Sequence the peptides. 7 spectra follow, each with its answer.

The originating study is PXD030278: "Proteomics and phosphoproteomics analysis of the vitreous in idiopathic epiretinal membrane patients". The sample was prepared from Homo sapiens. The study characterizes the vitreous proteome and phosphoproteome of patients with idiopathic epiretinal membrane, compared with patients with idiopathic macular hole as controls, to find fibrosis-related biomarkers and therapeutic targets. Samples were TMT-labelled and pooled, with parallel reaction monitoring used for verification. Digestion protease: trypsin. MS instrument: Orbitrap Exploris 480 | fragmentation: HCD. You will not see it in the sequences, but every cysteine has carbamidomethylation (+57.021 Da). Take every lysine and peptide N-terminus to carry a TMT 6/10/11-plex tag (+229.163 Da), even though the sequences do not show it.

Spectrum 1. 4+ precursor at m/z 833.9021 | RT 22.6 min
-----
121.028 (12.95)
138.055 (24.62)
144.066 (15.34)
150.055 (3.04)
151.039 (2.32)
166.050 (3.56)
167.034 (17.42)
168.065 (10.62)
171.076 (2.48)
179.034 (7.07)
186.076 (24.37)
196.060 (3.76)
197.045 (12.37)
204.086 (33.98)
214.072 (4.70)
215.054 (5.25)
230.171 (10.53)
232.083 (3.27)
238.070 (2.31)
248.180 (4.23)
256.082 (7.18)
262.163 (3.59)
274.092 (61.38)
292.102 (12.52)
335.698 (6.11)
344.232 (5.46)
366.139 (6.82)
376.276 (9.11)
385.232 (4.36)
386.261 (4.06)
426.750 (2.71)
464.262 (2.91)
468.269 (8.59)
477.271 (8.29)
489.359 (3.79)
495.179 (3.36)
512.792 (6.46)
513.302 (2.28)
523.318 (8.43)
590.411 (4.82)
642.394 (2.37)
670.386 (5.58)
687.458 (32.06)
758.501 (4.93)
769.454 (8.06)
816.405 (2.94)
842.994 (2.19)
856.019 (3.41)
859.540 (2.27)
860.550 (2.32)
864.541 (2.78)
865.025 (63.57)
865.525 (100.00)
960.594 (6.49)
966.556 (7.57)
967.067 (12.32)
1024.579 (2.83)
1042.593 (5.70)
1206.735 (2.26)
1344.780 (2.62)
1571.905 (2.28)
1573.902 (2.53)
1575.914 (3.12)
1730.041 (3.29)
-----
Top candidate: GVHFVTTAPTLK plus O-linked sugar of composition HexNAc2Hex2NeuAc3 (+1603.551 Da), site not determined - 90%
Matched peaks: {"138.06": "HexNAc fragment", "144.07": "HexNAc fragment", "168.07": "HexNAc-2H2O", "186.08": "HexNAc-H2O", "204.09": "HexNAc", "230.17": "intact tag", "262.16": "b3^2", "274.09": "NeuAc-H2O", "292.10": "NeuAc", "335.70": "b4^2", "344.23": "y4^2", "366.14": "HexHexNAc", "376.28": "y1", "385.23": "b5^2", "386.26": "b2", "426.75": "b6-H2O^2", "477.27": "b7-H2O^2", "489.36": "y2", "512.79": "b8-H2O^2", "523.32": "b3", "590.41": "y3", "642.39": "a4", "670.39": "b4", "687.46": "y4", "758.50": "y5", "769.45": "b5", "859.54": "y6", "860.55": "y6 M+1", "865.03": "Y0^2", "865.53": "Y0^2 M+1", "960.59": "y7", "966.56": "Y1^2", "1024.58": "b8-H2O", "1042.59": "b8", "1206.74": "y9"}

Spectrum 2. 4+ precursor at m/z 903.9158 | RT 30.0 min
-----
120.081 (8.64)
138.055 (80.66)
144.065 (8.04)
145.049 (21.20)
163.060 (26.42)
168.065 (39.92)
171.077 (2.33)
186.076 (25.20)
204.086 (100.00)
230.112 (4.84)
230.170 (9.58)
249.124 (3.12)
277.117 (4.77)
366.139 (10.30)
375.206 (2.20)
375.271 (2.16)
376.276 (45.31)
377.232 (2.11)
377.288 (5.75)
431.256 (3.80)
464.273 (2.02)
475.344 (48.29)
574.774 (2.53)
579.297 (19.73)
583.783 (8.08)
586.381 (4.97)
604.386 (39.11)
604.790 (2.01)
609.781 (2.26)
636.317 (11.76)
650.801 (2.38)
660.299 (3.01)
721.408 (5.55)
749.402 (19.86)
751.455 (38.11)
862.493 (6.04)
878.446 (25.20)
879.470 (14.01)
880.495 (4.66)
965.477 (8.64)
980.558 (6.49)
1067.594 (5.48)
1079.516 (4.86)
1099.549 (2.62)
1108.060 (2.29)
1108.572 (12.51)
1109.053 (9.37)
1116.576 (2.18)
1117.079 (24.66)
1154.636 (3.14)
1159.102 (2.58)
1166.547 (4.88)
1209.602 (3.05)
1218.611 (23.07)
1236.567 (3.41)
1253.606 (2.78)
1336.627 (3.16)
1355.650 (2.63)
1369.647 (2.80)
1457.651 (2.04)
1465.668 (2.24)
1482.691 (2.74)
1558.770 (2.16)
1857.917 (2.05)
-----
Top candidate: FSDGLESN(+1378.48)SSTQFEVK with an M+1 precursor - 90%
Matched peaks: {"120.08": "imm F", "138.06": "HexNAc fragment", "144.07": "HexNAc fragment", "168.07": "HexNAc-2H2O", "186.08": "HexNAc-H2O", "204.09": "HexNAc", "230.11": "int. TQ", "230.17": "intact tag", "249.12": "int. FE-CO", "277.12": "int. FE", "366.14": "HexHexNAc", "376.28": "y1", "431.26": "y5-H2O^2", "464.27": "b2", "475.34": "y2", "579.30": "b3", "586.38": "y3-H2O", "604.39": "y3", "636.32": "b4", "721.41": "a5", "749.40": "b5", "751.46": "y4", "862.49": "y5-NH3", "878.45": "b6", "965.48": "b7", "980.56": "y6", "1067.59": "y7", "1079.52": "b8", "1117.08": "Y0^2", "1166.55": "b9", "1218.61": "Y1^2", "1236.57": "b10-NH3", "1336.63": "b11-H2O", "1465.67": "b12-NH3", "1482.69": "b12"}

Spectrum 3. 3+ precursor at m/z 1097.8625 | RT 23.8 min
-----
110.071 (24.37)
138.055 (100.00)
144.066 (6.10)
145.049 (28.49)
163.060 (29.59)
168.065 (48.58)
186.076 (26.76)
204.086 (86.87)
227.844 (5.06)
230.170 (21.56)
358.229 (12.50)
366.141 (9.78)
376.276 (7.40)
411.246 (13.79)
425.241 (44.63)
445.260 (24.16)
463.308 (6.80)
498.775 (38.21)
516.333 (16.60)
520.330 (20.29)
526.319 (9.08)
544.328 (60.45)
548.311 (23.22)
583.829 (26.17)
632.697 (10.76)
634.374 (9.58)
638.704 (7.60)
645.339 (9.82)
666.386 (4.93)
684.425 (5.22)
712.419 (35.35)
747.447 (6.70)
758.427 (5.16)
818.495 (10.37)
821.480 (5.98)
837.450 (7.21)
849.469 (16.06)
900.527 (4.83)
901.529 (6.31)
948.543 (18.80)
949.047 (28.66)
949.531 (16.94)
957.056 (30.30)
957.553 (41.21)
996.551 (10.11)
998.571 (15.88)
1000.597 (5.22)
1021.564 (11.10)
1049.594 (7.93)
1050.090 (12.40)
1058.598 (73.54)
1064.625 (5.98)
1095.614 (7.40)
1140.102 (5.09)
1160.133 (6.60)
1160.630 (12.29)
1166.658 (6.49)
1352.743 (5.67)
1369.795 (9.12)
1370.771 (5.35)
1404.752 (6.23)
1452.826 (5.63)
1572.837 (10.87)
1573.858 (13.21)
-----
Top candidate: QSVPAHFVALN(+1378.48)GSK - 90%
Matched peaks: {"110.07": "imm H", "138.06": "HexNAc fragment", "144.07": "HexNAc fragment", "168.07": "HexNAc-2H2O", "186.08": "HexNAc-H2O", "204.09": "HexNAc", "230.17": "intact tag", "358.23": "b1", "366.14": "HexHexNAc", "376.28": "y1", "425.24": "b6^2", "445.26": "b2", "463.31": "y2", "498.78": "b7^2", "516.33": "a3", "520.33": "y3", "526.32": "b3-H2O", "544.33": "b3", "548.31": "b8^2", "583.83": "b9^2", "634.37": "y4", "684.43": "a5", "712.42": "b5", "747.45": "y5", "818.50": "y6", "821.48": "a6", "849.47": "b6", "900.53": "y7-NH3", "957.06": "Y0^2", "957.55": "Y0^2 M+1", "996.55": "b7", "1058.60": "Y1^2", "1064.63": "y8", "1095.61": "b8", "1160.13": "Y2^2", "1160.63": "Y2^2 M+1", "1166.66": "b9", "1352.74": "y11-NH3", "1369.80": "y11"}

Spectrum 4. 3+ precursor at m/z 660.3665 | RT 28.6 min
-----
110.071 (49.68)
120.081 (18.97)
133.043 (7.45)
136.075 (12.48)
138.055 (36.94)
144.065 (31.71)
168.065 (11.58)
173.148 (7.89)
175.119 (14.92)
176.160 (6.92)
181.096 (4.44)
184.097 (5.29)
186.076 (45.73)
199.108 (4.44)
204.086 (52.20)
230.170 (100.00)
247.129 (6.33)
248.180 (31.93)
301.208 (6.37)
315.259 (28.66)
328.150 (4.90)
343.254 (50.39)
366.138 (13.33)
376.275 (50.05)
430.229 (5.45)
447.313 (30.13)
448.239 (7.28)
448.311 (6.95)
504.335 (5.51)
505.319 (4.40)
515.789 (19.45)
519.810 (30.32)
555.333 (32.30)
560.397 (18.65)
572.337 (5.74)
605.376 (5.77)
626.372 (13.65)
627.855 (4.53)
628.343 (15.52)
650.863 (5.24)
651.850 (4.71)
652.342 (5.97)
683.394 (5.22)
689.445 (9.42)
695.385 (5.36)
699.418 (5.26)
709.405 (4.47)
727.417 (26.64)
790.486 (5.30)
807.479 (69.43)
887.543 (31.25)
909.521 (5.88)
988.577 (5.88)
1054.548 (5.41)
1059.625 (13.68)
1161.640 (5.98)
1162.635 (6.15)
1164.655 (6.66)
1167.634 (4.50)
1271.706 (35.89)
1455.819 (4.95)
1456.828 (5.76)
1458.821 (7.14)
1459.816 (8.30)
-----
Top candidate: LPDATPTELAK plus O-linked sugar of composition HexNAc1Hex1 (+365.132 Da), site not determined - 90%
Matched peaks: {"138.06": "HexNAc fragment", "144.07": "HexNAc fragment", "168.07": "HexNAc-2H2O", "181.10": "int. TP-H2O", "186.08": "HexNAc-H2O", "199.11": "int. TP", "204.09": "HexNAc", "230.17": "intact tag", "315.26": "a1", "328.15": "int. PTE", "343.25": "b1", "366.14": "HexHexNAc", "376.28": "y1", "447.31": "y2", "555.33": "b3", "560.40": "y3", "626.37": "b4", "689.45": "y4", "709.41": "b5-H2O", "727.42": "b5", "790.49": "y5", "807.48": "Y0^2", "887.54": "y6", "988.58": "y7", "1054.55": "b8", "1059.63": "y8", "1167.63": "b9", "1271.71": "y10"}

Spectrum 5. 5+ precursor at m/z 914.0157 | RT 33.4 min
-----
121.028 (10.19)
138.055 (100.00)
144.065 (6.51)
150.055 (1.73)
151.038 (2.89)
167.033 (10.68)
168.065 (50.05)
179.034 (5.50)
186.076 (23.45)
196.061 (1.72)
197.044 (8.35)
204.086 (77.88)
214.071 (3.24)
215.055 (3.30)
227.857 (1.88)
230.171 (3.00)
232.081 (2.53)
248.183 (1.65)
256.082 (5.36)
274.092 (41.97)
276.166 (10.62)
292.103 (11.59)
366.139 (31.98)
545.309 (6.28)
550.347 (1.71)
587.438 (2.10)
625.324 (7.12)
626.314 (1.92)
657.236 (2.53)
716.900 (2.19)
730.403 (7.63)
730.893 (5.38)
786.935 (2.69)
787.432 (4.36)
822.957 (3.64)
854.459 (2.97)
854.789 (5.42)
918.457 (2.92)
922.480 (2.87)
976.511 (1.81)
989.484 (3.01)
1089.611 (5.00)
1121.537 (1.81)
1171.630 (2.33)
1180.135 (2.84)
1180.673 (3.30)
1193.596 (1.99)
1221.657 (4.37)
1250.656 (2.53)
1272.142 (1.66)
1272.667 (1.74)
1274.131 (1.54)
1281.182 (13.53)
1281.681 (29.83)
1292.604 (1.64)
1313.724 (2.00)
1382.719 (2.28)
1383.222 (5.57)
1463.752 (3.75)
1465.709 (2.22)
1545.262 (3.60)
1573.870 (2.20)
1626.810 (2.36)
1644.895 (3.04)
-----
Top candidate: KVCQDCPLLAPLNDTR with an N-glycan of about 2206 Da, composition not settled, taking the precursor as the M+2 isotope peak - 90%
Matched peaks: {"138.06": "HexNAc fragment", "144.07": "HexNAc fragment", "168.07": "HexNAc-2H2O", "186.08": "HexNAc-H2O", "204.09": "HexNAc", "230.17": "intact tag", "274.09": "NeuAc-H2O", "276.17": "y2", "292.10": "NeuAc", "366.14": "HexHexNAc", "545.31": "b5^2", "625.32": "b6^2", "657.24": "HexHexNAcNeuAc", "786.94": "b9^2", "787.43": "b9^2 M+1", "854.46": "Y1^3", "854.79": "Y1^3 M+1", "1089.61": "b5", "1281.18": "Y1^2", "1281.68": "Y1^2 M+1", "1382.72": "Y2^2", "1383.22": "Y2^2 M+1", "1463.75": "Y3^2"}

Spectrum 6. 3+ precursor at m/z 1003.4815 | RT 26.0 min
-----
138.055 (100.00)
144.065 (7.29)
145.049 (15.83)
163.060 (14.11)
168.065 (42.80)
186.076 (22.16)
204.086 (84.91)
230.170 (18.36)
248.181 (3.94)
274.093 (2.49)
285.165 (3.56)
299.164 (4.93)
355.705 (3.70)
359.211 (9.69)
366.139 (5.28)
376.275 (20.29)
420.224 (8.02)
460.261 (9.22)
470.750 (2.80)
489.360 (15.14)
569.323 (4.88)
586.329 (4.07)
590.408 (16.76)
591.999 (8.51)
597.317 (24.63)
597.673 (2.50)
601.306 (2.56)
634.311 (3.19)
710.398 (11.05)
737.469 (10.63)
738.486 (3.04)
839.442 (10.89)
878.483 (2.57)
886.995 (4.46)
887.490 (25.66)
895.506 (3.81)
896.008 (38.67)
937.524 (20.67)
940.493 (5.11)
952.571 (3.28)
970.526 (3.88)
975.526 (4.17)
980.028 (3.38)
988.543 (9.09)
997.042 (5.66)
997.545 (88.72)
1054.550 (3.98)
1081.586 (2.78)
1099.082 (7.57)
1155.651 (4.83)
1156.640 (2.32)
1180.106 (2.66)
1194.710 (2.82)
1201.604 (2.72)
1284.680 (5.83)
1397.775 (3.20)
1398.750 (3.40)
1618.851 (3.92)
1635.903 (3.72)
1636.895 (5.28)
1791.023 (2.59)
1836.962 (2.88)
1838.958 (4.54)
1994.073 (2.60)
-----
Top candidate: ETHLETN(+1216.42)FTLK with an M+1 precursor - 90%
Matched peaks: {"138.06": "HexNAc fragment", "144.07": "HexNAc fragment", "168.07": "HexNAc-2H2O", "186.08": "HexNAc-H2O", "204.09": "HexNAc", "230.17": "intact tag", "299.16": "b3^2", "355.71": "b4^2", "359.21": "b1", "366.14": "HexHexNAc", "376.28": "y1", "420.22": "b5^2", "460.26": "b2", "470.75": "b6^2", "489.36": "y2", "569.32": "a3", "590.41": "y3", "597.32": "b3", "597.67": "Y0^3", "601.31": "b8^2", "710.40": "b4", "737.47": "y4", "839.44": "b5", "896.01": "Y0^2", "940.49": "b6", "952.57": "y6", "997.55": "Y1^2", "1054.55": "b7", "1099.08": "Y2^2", "1180.11": "Y3^2", "1194.71": "y8", "1201.60": "b8", "1791.02": "Y0", "1994.07": "Y1"}

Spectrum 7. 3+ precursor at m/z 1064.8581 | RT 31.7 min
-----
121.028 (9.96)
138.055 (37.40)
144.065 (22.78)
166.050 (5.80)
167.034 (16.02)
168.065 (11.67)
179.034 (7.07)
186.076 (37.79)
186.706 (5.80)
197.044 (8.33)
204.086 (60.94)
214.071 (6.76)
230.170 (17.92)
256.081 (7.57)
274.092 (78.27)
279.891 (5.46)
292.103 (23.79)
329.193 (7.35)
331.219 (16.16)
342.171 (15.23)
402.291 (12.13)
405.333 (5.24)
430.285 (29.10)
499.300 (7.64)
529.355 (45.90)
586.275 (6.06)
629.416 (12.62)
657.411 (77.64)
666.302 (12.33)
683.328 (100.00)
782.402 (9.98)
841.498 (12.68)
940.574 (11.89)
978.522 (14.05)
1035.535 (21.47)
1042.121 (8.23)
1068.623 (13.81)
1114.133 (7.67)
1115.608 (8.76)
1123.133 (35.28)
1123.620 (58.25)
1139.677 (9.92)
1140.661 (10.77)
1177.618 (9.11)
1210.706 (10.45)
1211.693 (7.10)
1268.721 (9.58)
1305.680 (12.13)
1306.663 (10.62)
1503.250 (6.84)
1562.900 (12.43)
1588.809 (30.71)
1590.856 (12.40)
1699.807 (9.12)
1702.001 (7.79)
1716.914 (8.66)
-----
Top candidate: TVVQPSVGAAAGPVVPPCPGR, carrying O-linked sugar of composition HexNAc1Hex1NeuAc2 (+947.323 Da) at an undetermined site - 90%
Matched peaks: {"138.06": "HexNAc fragment", "144.07": "HexNAc fragment", "168.07": "HexNAc-2H2O", "186.08": "HexNAc-H2O", "204.09": "HexNAc", "230.17": "intact tag", "274.09": "NeuAc-H2O", "292.10": "NeuAc", "329.19": "y3", "331.22": "b1", "342.17": "y6^2", "402.29": "a2", "430.29": "b2", "529.36": "b3", "586.28": "y5", "629.42": "a4", "657.41": "b4", "666.30": "y6-NH3", "683.33": "y6", "782.40": "y7", "841.50": "b6", "940.57": "b7", "978.52": "y9", "1035.54": "y10", "1068.62": "b9", "1123.13": "Y0^2", "1139.68": "b10", "1177.62": "y12", "1210.71": "b11", "1305.68": "y14", "1562.90": "b15", "1588.81": "y17", "1716.91": "y18"}